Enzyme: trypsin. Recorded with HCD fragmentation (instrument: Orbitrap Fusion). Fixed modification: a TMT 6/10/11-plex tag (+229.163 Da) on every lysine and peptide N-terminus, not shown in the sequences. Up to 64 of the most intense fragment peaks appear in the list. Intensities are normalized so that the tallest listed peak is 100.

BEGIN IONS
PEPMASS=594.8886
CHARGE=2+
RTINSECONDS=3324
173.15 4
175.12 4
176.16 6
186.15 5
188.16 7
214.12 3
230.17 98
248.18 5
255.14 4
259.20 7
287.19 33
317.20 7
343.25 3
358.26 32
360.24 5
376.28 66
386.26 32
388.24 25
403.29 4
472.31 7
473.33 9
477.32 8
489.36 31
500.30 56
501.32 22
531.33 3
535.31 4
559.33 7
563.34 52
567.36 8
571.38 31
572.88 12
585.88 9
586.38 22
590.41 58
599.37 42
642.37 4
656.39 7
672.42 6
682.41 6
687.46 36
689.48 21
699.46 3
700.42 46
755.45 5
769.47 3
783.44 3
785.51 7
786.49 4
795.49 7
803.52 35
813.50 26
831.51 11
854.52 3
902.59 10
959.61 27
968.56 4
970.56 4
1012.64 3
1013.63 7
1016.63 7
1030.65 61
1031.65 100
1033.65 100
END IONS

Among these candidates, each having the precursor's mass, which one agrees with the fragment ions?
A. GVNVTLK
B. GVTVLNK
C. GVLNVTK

The answer is GVNVTLK, option A. Count of matched b and y ions: 12 for A, 8 for B and 7 for C.

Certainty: 99%
Interpreted peaks: 214.12: int. VN | 230.17: tag ion | 259.20: a1 | 287.19: b1 | 358.26: a2 | 376.28: y1 | 386.26: b2 | 472.31: a3 | 489.36: y2 | 500.30: b3 | 571.38: a4 | 585.88: p-H2O 2+ | 586.38: p-NH3 2+ | 590.41: y3 | 599.37: b4 | 672.42: a5 | 682.41: b5-H2O | 689.48: y4 | 700.42: b5 | 785.51: y5-H2O | 786.49: y5-NH3 | 795.49: b6-H2O | 803.52: y5 | 813.50: b6 | 902.59: y6